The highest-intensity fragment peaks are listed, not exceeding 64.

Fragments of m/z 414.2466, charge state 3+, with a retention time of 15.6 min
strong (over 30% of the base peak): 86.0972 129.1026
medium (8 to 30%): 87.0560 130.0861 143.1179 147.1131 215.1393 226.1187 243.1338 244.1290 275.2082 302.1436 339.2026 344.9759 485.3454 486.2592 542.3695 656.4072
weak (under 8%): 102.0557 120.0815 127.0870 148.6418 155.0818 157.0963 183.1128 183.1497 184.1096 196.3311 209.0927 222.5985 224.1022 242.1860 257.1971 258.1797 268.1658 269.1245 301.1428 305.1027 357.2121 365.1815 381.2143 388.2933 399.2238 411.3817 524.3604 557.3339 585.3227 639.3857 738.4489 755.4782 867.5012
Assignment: DKLEVNGPIKK
Chance of being right: 99%
Chemical formula: C55H97N15O17; Share of listed intensity explained: 80%; Backbone bonds with an ion: 9 of 10; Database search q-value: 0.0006; Source protein: CENP-V/GFA domain-containing protein (SMACR_06573, A0A8S8ZSD7); Residues: 50-60; Taxon: Sordaria macrospora; Neutral mass: 1239.718 Da; Order not fixed by the main ion series: D1-K2
Ions assigned: 86.0972: imm(L/I) | 87.0560: imm(N) | 102.0557: imm(E) | 127.0870: int(GP-CO) | 129.1026: y1-H2O | 130.0861: y1-NH3 | 147.1131: y1 | 155.0818: int(GP) | 215.1393: int(LE-CO) | 226.1187: b2-H2O | 242.1860: int(KL) | 243.1338: int(LE) | 244.1290: b2 | 257.1971: y2-H2O | 258.1797: y2-NH3 | 268.1658: int(GPI) | 269.1245: int(NGP) | 275.2082: y2 | 339.2026: b3-H2O | 357.2121: b3 | 388.2933: y3 | 485.3454: y4 | 486.2592: b4 | 542.3695: y5 | 557.3339: a5 | 585.3227: b5 | 639.3857: y6-NH3 | 656.4072: y6 | 738.4489: y7-NH3 | 755.4782: y7 | 867.5012: y8-NH3

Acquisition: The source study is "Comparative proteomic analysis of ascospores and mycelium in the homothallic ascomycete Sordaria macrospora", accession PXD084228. Sample species: Sordaria macrospora. Experimental condition: genotype: wild type; medium: SWG medium. Proteins were digested with trypsin. Instrument: Q Exactive HF; fragmentation: HCD.